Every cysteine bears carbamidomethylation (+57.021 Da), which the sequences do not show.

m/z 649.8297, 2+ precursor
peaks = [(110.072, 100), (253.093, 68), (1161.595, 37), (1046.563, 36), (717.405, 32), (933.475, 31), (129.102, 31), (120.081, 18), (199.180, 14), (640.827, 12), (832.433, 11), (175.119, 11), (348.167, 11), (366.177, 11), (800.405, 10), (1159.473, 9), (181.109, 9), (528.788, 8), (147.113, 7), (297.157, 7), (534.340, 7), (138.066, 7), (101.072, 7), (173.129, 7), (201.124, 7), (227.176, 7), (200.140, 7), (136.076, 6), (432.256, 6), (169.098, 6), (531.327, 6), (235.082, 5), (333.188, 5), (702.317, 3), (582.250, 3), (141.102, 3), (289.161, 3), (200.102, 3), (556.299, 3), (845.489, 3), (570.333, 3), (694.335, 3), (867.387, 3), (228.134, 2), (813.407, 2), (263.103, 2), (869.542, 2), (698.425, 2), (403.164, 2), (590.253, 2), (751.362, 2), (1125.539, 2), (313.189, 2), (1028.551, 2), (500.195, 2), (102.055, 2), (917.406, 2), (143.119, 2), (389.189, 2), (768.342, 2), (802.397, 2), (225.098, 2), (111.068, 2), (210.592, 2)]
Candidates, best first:
1) HDITDWVVGTR (0.99)
Monoisotopic mass: 1297.6415 Da
Mass error: +2.6 ppm
Protein match: Dynein axonemal assembly factor 5 (DNAAF5, Q86Y56)
Protein positions: 366-376
Taxon: Homo sapiens
Precursor neutral mass: 1297.645 Da
Matched peaks:
y1	175.119
y3	333.188
y4	432.256
y5	531.327
y6	717.405
y7	832.433
y8	933.475
y9	1046.563
y10	1161.595
b2	253.093
b3	366.177
b5	582.250
y9-H2O	1028.551
b2-H2O	235.082
b3-H2O	348.167
a2	225.098
precursor-H2O^2	640.827
internal TDW	403.164
immonium H	110.072

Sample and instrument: The biological source of the sample is Homo sapiens. The experiment used HCD for fragmentation.